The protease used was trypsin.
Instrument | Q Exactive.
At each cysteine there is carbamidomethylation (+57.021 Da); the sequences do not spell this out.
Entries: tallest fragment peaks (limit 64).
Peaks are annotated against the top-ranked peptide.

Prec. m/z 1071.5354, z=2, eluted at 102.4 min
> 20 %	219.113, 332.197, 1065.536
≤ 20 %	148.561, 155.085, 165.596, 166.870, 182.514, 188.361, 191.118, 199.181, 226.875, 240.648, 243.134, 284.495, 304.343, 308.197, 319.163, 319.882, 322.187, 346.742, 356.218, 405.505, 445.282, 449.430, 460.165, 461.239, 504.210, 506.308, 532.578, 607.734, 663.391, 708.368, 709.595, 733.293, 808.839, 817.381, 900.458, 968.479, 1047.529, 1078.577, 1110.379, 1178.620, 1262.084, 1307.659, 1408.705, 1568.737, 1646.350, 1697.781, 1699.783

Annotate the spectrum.
322.187,y2
506.308,y4
708.368,y6
968.479,y8
1065.536,y9
1178.620,y10
1307.659,y11
1408.705,y12
1568.737,y13
1697.781,y14
219.113,b2
332.197,b3
445.282,b4
1047.529,y9-H2O
191.118,a2
243.134,int. LE
308.197,int. LPP
356.218,int. LLE
504.210,int. LECT

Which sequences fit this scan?
AFLLECTELPPYSDAIRF, probability 0.99

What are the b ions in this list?
b2, b3 and b4.